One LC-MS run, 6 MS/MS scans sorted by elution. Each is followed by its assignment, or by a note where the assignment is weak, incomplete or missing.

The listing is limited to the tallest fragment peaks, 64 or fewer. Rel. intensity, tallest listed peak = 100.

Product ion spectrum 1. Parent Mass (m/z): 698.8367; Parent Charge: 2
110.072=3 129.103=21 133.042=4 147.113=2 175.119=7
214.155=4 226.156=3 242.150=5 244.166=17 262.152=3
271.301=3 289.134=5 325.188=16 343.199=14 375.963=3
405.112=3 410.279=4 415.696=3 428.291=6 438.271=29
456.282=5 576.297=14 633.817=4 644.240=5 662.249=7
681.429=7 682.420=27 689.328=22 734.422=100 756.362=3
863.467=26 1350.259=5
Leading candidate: EDC(cam)KEPLYVSR picked at isotope +1
Confidence in the match: firm, 99%
Mods: carbamidomethylation on C3; Bonds covered: 7 of 10; Protein match: Uncharacterized protein, isoform B (Dmel\CG9313, A0A0B4LG18); Taxon: Drosophila melanogaster; Order taken from the database: P6-V9
Peak labels: 133.04 [imm C(cam)] | 175.12 [y1] | 262.15 [y2] | 289.13 [internal-C(cam)K] | 405.11 [b3] | 576.30 [y9(2+)] | 633.82 [y10(2+)] | 644.24 [b5-H2O] | 662.25 [b5] | 689.33 [p-H2O(2+)] | 734.42 [y6] | 863.47 [y7]

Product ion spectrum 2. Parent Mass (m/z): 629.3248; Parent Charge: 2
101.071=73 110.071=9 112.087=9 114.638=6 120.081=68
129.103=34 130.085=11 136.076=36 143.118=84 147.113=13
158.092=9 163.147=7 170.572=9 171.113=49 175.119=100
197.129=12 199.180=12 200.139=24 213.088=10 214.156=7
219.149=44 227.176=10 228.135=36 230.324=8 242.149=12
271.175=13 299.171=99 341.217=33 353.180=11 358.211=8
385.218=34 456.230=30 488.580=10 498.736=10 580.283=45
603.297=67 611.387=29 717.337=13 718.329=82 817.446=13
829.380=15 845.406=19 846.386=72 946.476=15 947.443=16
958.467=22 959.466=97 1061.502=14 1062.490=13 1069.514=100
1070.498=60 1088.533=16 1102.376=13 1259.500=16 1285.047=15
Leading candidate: AVQLQN(deam)FGSHR
Confidence in the match: firm, 98%
Mods: deamidation on N6; Bonds covered: 8 of 10; Order taken from the database: A1-V2, G8-S9
Peak labels: 101.07 [imm Q] | 110.07 [imm H] | 112.09 [imm R-NH3] | 120.08 [imm F] | 143.12 [a2] | 158.09 [y1-NH3] | 171.11 [b2] | 175.12 [y1] | 200.14 [internal-VQ-CO] | 214.16 [internal-QL-CO] | 228.14 [internal-VQ] | 242.15 [internal-QL] | 271.18 [a3] | 299.17 [b3] | 341.22 [internal-VQL] | 456.23 [y4] | 603.30 [y5] | 718.33 [y6] | 846.39 [y7] | 946.48 [b9] | 959.47 [y8] | 1069.51 [y9-H2O] | 1070.50 [y9-NH3]

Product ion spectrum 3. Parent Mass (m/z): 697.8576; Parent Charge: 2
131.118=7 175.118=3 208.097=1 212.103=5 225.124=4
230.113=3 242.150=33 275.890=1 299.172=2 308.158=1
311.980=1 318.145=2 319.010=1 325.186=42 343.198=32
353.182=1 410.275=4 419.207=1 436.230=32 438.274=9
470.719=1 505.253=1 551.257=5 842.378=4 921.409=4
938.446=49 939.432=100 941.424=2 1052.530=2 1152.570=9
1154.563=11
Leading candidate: IQTIPGYAN(deam)NFR
Confidence in the match: firm, 99%
Mods: deamidation on N9; Bonds covered: 7 of 11; Protein match: Phosphate carrier protein, mitochondrial (Mpcp2, Q9XZE4); Taxon: Drosophila melanogaster; Order taken from the database: I1-Q2, G6-A8, N10-F11
Peak labels: 175.12 [y1] | 212.10 [internal-QT-H2O] | 225.12 [b2-NH3] | 230.11 [internal-QT] | 242.15 [b2] | 318.15 [internal-PGY] | 325.19 [b3-H2O] | 343.20 [b3] | 419.21 [y3-NH3] | 436.23 [y3] | 438.27 [b4-H2O] | 551.26 [y4] | 842.38 [y7] | 939.43 [y8]

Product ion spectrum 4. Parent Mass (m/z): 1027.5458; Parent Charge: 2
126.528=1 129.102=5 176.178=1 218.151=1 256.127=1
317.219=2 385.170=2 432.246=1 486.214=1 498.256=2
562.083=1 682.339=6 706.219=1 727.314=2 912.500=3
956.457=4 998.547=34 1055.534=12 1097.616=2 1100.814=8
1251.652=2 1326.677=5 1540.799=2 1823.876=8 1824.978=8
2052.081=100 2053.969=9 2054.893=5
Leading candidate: KTPASEINDVPVGAEIDVAK picked at isotope +1
Confidence in the match: good, 90%
Mods: none; Bonds covered: 7 of 19; Protein match: Pyruvate dehydrogenase E1 component subunit alpha (Pdha2, Q9W4H4); Taxon: Drosophila melanogaster; Order taken from the database: K1-I7, N8-D9, P11-V12, G13-I16, A19-K20
Peak labels: 129.10 [y1-H2O] | 218.15 [y2] | 256.13 [internal-PAS] | 317.22 [y3] | 385.17 [internal-PASE] | 432.25 [y4] | 498.26 [internal-PASEI] | 956.46 [b9] | 998.55 [y10] | 1055.53 [b10] | 1097.62 [y11] | 1251.65 [b12] | 1326.68 [y13]

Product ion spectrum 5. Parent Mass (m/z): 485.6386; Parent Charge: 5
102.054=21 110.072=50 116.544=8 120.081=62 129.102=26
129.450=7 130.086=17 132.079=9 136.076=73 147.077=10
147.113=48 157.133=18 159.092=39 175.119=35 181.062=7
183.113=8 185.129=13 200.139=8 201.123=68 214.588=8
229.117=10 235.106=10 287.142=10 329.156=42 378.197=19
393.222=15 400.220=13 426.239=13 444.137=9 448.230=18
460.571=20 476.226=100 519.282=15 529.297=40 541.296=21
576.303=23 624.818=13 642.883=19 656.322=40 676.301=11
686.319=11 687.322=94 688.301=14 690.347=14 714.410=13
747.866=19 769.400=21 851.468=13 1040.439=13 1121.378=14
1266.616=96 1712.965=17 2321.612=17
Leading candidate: GRDFPNIEDLDNWHGKPLGDK picked at isotope +1
Confidence in the match: fair, 65%
Next best: GRDFPN(deam)IEDLDNWHGKPLGDK, speculative, 30%
The extra dalton could be deamidation or an isotope peak.
Protein match: transketolase (Tkt, Q9VHN7); Taxon: Drosophila melanogaster
Peak labels, taking the likeliest candidate: 102.05 [imm E] | 110.07 [imm H] | 120.08 [imm F] | 129.10 [y1-H2O] | 130.09 [y1-NH3] | 147.11 [y1] | 159.09 [imm W] | 201.12 [internal-DL-CO] | 229.12 [internal-DL] | 287.14 [b5(2+)] | 329.16 [b3] | 426.24 [y8(2+)] | 448.23 [a4] | 460.57 [y12(3+)] | 476.23 [b4] | 519.28 [y9(2+)] | 529.30 [y5] | 576.30 [y10(2+)] | 624.82 [y11-H2O(2+)] | 687.32 [b6] | 690.35 [y12(2+)] | 714.41 [y7] | 747.87 [y13(2+)] | 851.47 [y8] | 1266.62 [y11]

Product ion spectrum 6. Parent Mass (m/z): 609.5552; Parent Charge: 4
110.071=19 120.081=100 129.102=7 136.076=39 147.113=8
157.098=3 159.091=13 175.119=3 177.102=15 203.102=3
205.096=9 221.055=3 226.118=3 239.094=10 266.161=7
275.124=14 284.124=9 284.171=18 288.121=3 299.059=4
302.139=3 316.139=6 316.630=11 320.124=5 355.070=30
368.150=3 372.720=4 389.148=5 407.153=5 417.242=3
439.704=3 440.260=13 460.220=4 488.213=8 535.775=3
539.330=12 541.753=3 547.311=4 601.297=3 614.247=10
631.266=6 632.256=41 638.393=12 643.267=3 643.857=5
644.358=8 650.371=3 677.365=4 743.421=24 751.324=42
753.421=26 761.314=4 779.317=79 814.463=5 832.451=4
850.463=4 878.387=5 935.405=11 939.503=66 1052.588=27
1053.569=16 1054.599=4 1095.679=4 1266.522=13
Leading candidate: HHQN(deam)GGFVGFDSVIWDVVGVHK
Confidence in the match: good, 95%
Mods: deamidation on N4; Bonds covered: 15 of 21; Protein match: Aldose 1-epimerase (Galml1, Q8MR63); Taxon: Drosophila melanogaster; Order taken from the database: Q3-G5, D11-V13, G19-V20
Peak labels: 110.07 [imm H] | 120.08 [imm F] | 129.10 [y1-H2O] | 147.11 [y1] | 157.10 [internal-VG] | 159.09 [imm W] | 177.10 [internal-GF-CO] | 205.10 [internal-GF] | 266.16 [y2-H2O] | 275.12 [b2] | 284.17 [y2] | 288.12 [b5(2+)] | 316.63 [b6(2+)] | 320.12 [internal-GFD] | 407.15 [internal-GFDS] | 439.70 [b8(2+)] | 440.26 [y4] | 539.33 [y5] | 541.75 [b10(2+)] | 614.25 [b6-H2O] | 632.26 [b6] | 638.39 [y6] | 677.37 [y12(2+)] | 751.32 [a7] | 753.42 [y7] | 761.31 [b7-H2O] | 779.32 [b7] | 878.39 [b8] | 935.41 [b9] | 939.50 [y8] | 1052.59 [y9] | 1266.52 [b12-H2O]

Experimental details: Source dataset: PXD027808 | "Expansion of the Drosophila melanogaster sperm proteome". Derived from Drosophila melanogaster. Recorded for this sample: strain: w1118; material: sperm from seminal vesicles; time: 7 days old; medium: cornmeal medium. Proteins were proteolysed with trypsin. Data were collected on Q Exactive.